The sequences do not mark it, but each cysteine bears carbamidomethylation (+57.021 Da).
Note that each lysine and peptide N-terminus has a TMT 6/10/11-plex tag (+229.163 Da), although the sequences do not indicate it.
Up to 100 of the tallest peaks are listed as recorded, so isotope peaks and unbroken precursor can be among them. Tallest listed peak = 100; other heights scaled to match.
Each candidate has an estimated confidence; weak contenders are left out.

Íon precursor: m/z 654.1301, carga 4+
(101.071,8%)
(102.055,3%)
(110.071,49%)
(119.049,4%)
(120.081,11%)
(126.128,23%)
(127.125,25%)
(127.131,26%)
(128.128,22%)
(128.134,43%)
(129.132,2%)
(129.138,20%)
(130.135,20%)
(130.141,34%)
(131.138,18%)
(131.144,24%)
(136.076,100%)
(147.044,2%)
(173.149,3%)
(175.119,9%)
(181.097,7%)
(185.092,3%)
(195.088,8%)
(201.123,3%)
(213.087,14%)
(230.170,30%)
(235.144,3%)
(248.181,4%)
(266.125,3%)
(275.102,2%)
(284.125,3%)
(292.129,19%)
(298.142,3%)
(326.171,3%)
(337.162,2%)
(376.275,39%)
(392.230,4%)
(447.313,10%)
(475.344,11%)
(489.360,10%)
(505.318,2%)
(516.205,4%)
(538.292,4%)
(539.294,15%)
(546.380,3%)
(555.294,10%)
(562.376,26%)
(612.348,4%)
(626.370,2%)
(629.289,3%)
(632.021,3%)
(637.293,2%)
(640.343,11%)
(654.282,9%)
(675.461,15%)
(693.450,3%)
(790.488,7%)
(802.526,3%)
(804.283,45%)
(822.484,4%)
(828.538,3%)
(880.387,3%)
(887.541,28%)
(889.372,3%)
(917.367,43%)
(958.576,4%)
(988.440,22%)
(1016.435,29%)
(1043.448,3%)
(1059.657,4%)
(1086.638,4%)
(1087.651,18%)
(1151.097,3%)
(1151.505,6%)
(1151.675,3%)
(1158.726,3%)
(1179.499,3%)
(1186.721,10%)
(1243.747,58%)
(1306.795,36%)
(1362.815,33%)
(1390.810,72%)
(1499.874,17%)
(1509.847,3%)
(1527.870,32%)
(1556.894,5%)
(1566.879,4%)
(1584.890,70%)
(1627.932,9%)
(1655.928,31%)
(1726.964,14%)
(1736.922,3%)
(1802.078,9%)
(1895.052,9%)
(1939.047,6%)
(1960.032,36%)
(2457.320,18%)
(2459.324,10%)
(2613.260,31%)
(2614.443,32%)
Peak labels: 376.28 [y1 +K]; 475.34 [y2 +V]; 562.38 [y3 +S]; 675.46 [y4 +I]; 790.49 [y5 +D]; 887.54 [y6 +P]; 958.58 [y7 +A]; 1086.64 [y9 +GA]; 612.35 [y10++ +H]; 1087.65 [b7]; 1186.72 [b8 +V]; 1243.75 [b9 +G]; 1390.81 [b10 +F]; 1527.87 [b11 +H]; 1584.89 [b12 +G]; 1655.93 [b13 +A]; 1726.96 [b14 +A]; 1939.05 [b16 +PD]; 1509.85 [b11-H2O]; 1566.88 [b12-H2O]; 1059.66 [a7]; 1158.73 [a8]; 1362.82 [a10]; 1499.87 [a11]; 1556.89 [a12]; 1627.93 [a13]; 266.13 [int. HGA]; 284.13 [int. APD]; 326.17 [int. PDI]; 337.16 [int. HGAA]; 102.06 [Imm-E]; 110.07 [Imm-H]; 120.08 [Imm-F]; 230.17 [whole tag]; 126.13 [tag reporter]; 127.13 [tag reporter]; 127.13 [tag reporter]; 128.13 [tag reporter]; 128.13 [tag reporter]; 129.13 [tag reporter]; 129.14 [tag reporter]; 130.14 [tag reporter]; 130.14 [tag reporter]; 131.14 [tag reporter]; 131.14 [tag reporter]
Interpretation: GGLKGSEVGFHGAAPDISVK
Assignment confidence: secure, 99%
Elemental formula: C109[13C]12H196N27[15N]3O33 | Error: +0.7 ppm | Matched intensity: 58% | Cleavages seen: 13 of 19 | Taxon: Homo sapiens

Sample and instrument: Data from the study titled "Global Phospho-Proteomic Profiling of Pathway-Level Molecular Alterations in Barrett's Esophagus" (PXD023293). The sample was taken from Homo sapiens. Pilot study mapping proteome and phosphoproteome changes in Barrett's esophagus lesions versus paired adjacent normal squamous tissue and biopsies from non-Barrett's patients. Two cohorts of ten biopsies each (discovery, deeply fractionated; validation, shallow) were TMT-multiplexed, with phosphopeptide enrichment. Recorded for this sample: material: esophageal biopsy; multiplexed: Barrett's esophagus, paired adjacent normal and non-Barrett's control biopsies. The proteins underwent trypsin digestion. Acquisition instrument: Q Exactive HF-X. The peak lists were processed by MaxQuant, which moves fragments of known charge to their 1+ m/z.